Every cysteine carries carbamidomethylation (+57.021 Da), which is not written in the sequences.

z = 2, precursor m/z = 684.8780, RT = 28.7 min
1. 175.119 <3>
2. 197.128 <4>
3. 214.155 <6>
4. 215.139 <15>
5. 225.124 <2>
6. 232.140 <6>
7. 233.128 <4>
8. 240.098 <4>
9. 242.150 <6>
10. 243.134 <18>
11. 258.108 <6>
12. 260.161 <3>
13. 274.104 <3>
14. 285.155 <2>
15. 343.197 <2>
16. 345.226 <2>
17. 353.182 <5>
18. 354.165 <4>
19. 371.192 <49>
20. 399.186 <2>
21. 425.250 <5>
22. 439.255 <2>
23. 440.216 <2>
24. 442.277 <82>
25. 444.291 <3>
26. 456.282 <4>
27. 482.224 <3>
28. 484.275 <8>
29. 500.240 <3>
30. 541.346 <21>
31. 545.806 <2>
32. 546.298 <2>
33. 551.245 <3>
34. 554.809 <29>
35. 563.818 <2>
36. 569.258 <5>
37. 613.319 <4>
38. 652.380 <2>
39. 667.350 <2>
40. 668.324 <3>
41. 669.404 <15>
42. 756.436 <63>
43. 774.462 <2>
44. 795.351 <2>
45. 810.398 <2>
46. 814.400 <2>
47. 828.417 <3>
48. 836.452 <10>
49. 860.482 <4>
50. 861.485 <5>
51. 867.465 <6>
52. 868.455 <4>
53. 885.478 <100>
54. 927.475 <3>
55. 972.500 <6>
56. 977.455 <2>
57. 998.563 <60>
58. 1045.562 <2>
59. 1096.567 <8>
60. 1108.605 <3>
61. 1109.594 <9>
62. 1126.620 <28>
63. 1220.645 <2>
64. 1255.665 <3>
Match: LEQIESQVPLGR (99%)
Modified residues: none
Chemical formula: C59H101N17O20
Precursor error: +0.4 ppm
Bonds covered: 11 of 11
Protein: 3-oxoacyl-[acyl-carrier-protein] reductase FabG1 (fabG12, A0A0D8FS18)
Position in protein: 188-199
Protein's organism: Ferrimicrobium acidiphilum
Precursor neutral mass: 1367.741 Da
Residues the ladder does not order: none
What each peak is:
1. 175.119 <3> <y1>
2. 197.128 <4> <internal-VP>
3. 214.155 <6> <internal-QI-CO>
4. 215.139 <15> <a2>
5. 225.124 <2> <b2-H2O>
6. 232.140 <6> <y2>
7. 233.128 <4> <?>
8. 240.098 <4> <internal-EQ-H2O>
9. 242.150 <6> <internal-QI>
10. 243.134 <18> <b2>
11. 258.108 <6> <internal-EQ>
12. 260.161 <3> <?>
13. 274.104 <3> <?>
14. 285.155 <2> <?>
15. 343.197 <2> <a3>
16. 345.226 <2> <y3>
17. 353.182 <5> <b3-H2O>
18. 354.165 <4> <b3-NH3>
19. 371.192 <49> <b3>
20. 399.186 <2> <?>
21. 425.250 <5> <y4-NH3>
22. 439.255 <2> <?>
23. 440.216 <2> <?>
24. 442.277 <82> <y4>
25. 444.291 <3> <?>
26. 456.282 <4> <a4>
27. 482.224 <3> <?>
28. 484.275 <8> <b4>
29. 500.240 <3> <?>
30. 541.346 <21> <y5>
31. 545.806 <2> <?>
32. 546.298 <2> <?>
33. 551.245 <3> <?>
34. 554.809 <29> <y10-H2O(2+)>
35. 563.818 <2> <y10(2+)>
36. 569.258 <5> <?>
37. 613.319 <4> <b5>
38. 652.380 <2> <y6-NH3>
39. 667.350 <2> <?>
40. 668.324 <3> <?>
41. 669.404 <15> <y6>
42. 756.436 <63> <y7>
43. 774.462 <2> <?>
44. 795.351 <2> <?>
45. 810.398 <2> <b7-H2O>
46. 814.400 <2> <?>
47. 828.417 <3> <b7>
48. 836.452 <10> <?>
49. 860.482 <4> <?>
50. 861.485 <5> <?>
51. 867.465 <6> <y8-H2O>
52. 868.455 <4> <y8-NH3>
53. 885.478 <100> <y8>
54. 927.475 <3> <b8>
55. 972.500 <6> <?>
56. 977.455 <2> <?>
57. 998.563 <60> <y9>
58. 1045.562 <2> <?>
59. 1096.567 <8> <?>
60. 1108.605 <3> <y10-H2O>
61. 1109.594 <9> <y10-NH3>
62. 1126.620 <28> <y10>
63. 1220.645 <2> <?>
64. 1255.665 <3> <y11>

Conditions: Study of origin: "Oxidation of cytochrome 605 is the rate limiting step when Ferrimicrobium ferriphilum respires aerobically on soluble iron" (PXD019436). The specimen is from Ferrimicrobium acidiphilum DSM 19497. Experimental condition: strain: DSM 19497; material: cells. Proteins were proteolysed with trypsin. Spectra were acquired by HCD fragmentation; the instrument was Orbitrap Fusion.